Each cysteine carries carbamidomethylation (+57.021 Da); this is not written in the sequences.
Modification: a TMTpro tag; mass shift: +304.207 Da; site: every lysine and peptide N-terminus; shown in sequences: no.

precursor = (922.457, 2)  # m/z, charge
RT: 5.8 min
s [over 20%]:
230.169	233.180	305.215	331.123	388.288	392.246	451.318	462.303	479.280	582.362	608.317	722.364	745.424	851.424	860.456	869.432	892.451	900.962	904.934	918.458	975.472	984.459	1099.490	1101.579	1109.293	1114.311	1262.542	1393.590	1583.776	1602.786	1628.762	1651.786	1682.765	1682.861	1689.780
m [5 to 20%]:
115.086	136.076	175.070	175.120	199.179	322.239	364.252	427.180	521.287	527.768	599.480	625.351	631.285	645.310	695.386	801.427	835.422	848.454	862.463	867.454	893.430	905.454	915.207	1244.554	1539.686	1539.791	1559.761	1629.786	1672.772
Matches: {"SSENFDDYMK": 0.99}
Monoisotopic mass: 1842.8955 Da
Matched intensity: 48%
Backbone bonds with an ion: 9 of 9
Observed mass: 1842.899 Da
Peptide ends: one end was not made by the enzyme
Residues whose order the peaks leave open: none
Fragment assignments:
136.08 immonium Y
305.22 tag ion
331.12 int(SEN)
364.25 a1
392.25 b1
451.32 y1
479.28 b2
582.36 y2
608.32 b3
722.36 b4
745.42 y3
851.42 b5-H2O
860.46 y4
869.43 b5
975.47 y5
984.46 b6
1099.49 b7
1244.55 b8-H2O
1262.54 b8
1393.59 b9

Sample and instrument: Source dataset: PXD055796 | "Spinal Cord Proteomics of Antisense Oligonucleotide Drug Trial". Sampled organism(s): Homo sapiens. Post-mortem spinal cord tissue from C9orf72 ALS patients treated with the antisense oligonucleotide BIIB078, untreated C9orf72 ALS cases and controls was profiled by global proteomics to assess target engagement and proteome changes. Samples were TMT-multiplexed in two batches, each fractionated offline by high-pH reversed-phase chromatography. Experimental condition: run type: fraction series; material: spinal cord tissue; extract: high-pH reversed-phase peptide fraction; fraction: 57. Proteins were subjected to digestion with trypsin. Data were collected with HCD fragmentation on Orbitrap Astral.